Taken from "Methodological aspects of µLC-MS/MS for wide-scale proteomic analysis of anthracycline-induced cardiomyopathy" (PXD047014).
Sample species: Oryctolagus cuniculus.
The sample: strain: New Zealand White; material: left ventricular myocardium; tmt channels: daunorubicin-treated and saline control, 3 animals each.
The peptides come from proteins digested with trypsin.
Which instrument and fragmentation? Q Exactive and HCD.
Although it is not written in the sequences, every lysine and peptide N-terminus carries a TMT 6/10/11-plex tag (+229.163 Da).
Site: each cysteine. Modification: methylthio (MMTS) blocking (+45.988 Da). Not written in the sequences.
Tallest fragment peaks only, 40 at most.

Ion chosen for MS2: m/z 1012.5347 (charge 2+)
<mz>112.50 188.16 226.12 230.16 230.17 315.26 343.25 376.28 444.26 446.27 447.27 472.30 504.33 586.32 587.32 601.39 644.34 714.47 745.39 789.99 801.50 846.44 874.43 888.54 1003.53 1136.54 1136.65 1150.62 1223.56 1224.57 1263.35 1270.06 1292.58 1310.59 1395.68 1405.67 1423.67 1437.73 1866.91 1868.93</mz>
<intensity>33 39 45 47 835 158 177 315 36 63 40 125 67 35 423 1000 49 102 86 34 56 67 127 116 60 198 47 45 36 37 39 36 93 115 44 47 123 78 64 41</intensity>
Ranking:
#1 LEDGTEFDSSLPQK (0.99)
Calculated mass: 2023.0515 Da
Mass error: +1.6 ppm
Backbone bonds with an ion: 12 of 13
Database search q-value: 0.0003
Protein: peptidylprolyl isomerase (FKBP2, A0A5F9D355)
Protein positions: 58-71
Observed mass: 2023.055 Da
Peak annotations:
m/z 226.12: int. PQ
m/z 230.17: tag ion
m/z 315.26: a1
m/z 343.25: b1
m/z 376.28: y1
m/z 472.30: b2
m/z 504.33: y2
m/z 587.32: b3
m/z 601.39: y3
m/z 644.34: b4
m/z 714.47: y4
m/z 745.39: b5
m/z 801.50: y5
m/z 846.44: a6
m/z 874.43: b6
m/z 888.54: y6
m/z 1003.53: p-H2O++
m/z 1136.54: b8
m/z 1150.62: y8
m/z 1223.56: b9
m/z 1224.57: b9 13C
m/z 1292.58: b10-H2O
m/z 1310.59: b10
m/z 1395.68: a11
m/z 1405.67: b11-H2O
m/z 1423.67: b11
m/z 1437.73: y11